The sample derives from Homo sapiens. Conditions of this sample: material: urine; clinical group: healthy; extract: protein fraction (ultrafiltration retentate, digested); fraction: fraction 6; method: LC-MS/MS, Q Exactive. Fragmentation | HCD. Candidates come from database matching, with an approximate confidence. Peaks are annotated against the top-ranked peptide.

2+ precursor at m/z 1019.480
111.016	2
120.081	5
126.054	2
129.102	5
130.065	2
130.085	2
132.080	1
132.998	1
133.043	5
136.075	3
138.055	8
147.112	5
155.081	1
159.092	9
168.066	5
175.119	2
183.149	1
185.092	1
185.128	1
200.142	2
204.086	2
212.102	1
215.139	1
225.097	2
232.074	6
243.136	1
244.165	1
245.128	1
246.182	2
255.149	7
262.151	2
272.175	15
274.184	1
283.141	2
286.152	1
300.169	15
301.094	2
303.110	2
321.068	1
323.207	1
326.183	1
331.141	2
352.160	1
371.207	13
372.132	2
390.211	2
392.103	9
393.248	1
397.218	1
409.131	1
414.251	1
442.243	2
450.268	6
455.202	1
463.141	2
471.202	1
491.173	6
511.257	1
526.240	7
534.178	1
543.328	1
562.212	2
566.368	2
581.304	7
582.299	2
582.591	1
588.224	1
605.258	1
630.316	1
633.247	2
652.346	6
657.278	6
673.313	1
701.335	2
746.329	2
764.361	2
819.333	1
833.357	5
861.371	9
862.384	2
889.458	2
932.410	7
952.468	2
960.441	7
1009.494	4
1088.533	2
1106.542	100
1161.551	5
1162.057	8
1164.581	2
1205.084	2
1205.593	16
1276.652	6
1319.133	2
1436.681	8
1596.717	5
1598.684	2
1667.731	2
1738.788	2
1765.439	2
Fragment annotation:
m/z 147.112: y1+ +K
m/z 246.182: y2+ +V
m/z 393.248: y3+ +F
m/z 450.268: y4+ +G
m/z 581.304: y5+ +M
m/z 652.346: y6+ +A
m/z 952.468: y9+ +GGW
m/z 1009.494: y10+ +G
m/z 1106.542: y11+ +P
m/z 1205.593: y12+ +V
m/z 1276.652: y13+ +A
m/z 1436.681: y14+ +C(cam)
m/z 1596.717: y15+ +C(cam)
m/z 1667.731: y16+ +A
m/z 1738.788: y17+ +A
m/z 300.169: b2+ +WL
m/z 371.207: b3+ +A
m/z 442.243: b4+ +A
m/z 932.410: b8+
m/z 129.102: y1-H2O+
m/z 130.085: y1-NH3+
m/z 630.316: y13-NH3++
m/z 861.371: y17-NH3++
m/z 272.175: a2+
m/z 414.251: a4+
m/z 155.081: internal PG
m/z 185.128: internal LA
m/z 212.102: internal PGG
m/z 232.074: internal AC(cam)
m/z 303.110: internal AAC(cam)
m/z 321.068: internal C(cam)C(cam)
m/z 331.141: internal C(cam)AV
m/z 392.103: internal AC(cam)C(cam)
m/z 455.202: internal PGGGW
m/z 463.141: internal AAC(cam)C(cam)
m/z 491.173: internal C(cam)C(cam)AV
m/z 526.240: internal PGGGWA
m/z 120.081: imm. F
m/z 133.043: imm. C(cam)
m/z 159.092: imm. W
Best match: WLAAC(cam)C(cam)AVPGGGWAMGFVK 99%
Mods: carbamidomethylation on C5 and carbamidomethylation on C6
Explained intensity: 69%
Bond coverage: 15 of 18
From protein: Endonuclease domain-containing 1 protein (ENDOD1, O94919)
Species: Homo sapiens
Order not shown by the fragments: W1-L2, G11-W13